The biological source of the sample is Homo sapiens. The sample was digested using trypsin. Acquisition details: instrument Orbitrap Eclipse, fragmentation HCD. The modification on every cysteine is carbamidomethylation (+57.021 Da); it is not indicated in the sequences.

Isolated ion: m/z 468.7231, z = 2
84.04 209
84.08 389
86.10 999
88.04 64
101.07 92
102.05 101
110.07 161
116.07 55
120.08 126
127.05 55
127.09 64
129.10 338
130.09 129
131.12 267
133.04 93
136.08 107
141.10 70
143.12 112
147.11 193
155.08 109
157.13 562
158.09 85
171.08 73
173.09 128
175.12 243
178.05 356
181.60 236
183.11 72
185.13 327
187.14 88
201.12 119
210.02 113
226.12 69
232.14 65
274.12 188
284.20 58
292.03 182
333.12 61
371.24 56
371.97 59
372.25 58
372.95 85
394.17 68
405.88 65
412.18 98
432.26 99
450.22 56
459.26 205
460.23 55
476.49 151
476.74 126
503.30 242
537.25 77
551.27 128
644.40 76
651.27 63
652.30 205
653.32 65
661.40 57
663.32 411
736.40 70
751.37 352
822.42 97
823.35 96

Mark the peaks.
86.10: imm. L/I | 663.32: y6 | 175.12: y1 | 503.30: y5 | 274.12: b2 | 432.26: y4 | 412.18: y7(2+) | 823.35: y7 | 133.04: imm. C(cam) | 158.09: y1-NH3 | 232.14: y2 | 333.12: int. CAT

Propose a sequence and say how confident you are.
LCCATVGR 0.99

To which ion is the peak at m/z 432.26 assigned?
Identity of m/z 432.26: y4 - the last 4 residues (TVGR), charge 1+.